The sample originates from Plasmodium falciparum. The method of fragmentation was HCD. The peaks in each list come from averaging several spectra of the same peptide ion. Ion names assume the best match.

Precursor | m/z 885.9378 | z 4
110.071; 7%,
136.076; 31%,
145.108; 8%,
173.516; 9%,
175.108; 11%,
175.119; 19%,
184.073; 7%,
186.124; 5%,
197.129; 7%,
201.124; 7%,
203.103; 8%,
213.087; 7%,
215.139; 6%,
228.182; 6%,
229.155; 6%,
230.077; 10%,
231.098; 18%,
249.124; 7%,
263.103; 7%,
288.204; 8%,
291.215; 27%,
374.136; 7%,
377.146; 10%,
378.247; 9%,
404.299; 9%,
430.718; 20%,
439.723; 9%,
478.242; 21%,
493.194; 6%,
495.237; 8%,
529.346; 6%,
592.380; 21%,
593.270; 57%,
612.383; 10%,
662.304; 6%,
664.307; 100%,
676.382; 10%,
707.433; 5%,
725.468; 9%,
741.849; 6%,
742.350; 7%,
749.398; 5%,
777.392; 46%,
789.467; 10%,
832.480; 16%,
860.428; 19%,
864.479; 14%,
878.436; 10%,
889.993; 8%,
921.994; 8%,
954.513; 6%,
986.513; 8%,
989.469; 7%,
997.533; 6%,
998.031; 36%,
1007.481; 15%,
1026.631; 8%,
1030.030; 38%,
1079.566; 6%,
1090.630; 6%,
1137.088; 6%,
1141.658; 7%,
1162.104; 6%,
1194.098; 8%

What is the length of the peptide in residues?
28 amino acid residues.

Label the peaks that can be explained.
136.076 Y immonium; 145.108 whole tag; 175.119 y1; 197.129 int IT-H2O; 203.103 int TE-CO; 213.087 int TE-H2O; 215.139 int IT; 230.077 int DN; 231.098 int TE; 263.103 int FD; 288.204 y2; 377.146 int FDN; 478.242 b3; 493.194 int TEFD; 529.346 y4; 593.270 b4; 612.383 y5-CH4SO; 664.307 b5; 676.382 y5; 725.468 y6-CH4SO; 749.398 a6; 777.392 b6; 789.467 y6; 832.480 y13-CH4SO 2+; 860.428 b7-H2O; 864.479 y13 2+; 878.436 b7; 889.993 y14-CH4SO 2+; 921.994 y14 2+; 954.513 y15-CH4SO 2+; 986.513 y15 2+; 989.469 b8-H2O; 998.031 y16-CH4SO 2+; 1007.481 b8; 1026.631 y9-CH4SO; 1030.030 y16 2+; 1079.566 y17 2+; 1090.630 y9; 1141.658 y10-CH4SO; 1162.104 y19-CH4SO 2+; 1194.098 y19 2+

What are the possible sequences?
[+144.1021]-AFDDAITEFDNVSEDSYK[+144.1021]DSTLIM[+15.9949]QLLR [0.99]

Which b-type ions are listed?
b3, b4, b5, b6, b7 and b8.

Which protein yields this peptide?
14-3-3 protein I (14-3-3I, C0H4V6), residues 210 to 237.